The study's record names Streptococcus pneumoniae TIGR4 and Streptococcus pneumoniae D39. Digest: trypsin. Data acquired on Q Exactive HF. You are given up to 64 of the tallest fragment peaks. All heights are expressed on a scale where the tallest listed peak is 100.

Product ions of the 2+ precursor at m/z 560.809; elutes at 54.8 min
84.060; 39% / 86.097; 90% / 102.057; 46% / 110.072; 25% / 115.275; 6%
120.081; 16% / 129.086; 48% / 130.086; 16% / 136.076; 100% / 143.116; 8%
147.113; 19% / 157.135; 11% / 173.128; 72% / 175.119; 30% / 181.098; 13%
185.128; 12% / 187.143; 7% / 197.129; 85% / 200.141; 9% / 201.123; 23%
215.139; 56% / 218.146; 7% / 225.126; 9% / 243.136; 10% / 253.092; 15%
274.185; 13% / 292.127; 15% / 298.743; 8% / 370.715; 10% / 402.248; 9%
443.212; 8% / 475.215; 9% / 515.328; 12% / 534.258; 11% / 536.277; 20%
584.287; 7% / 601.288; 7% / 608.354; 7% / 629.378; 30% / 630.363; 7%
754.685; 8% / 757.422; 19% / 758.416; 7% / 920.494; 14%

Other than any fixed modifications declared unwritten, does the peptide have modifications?
No, there is none to report.

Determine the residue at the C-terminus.
R = arginine.

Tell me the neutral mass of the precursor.
With 1.00728 as the proton mass, (m/z − 1.00728) × 2 = 1119.603 Da.

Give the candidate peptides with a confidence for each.
1. SLYQNLQVR (almost certain)

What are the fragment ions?
mz,ion
86.097,imm(L/I)
136.076,imm(Y)
173.128,a2
175.119,y1
201.123,b2
274.185,y2
292.127,int YQ
402.248,y3
475.215,b4-NH3
515.328,y4
629.378,y5
757.422,y6
920.494,y7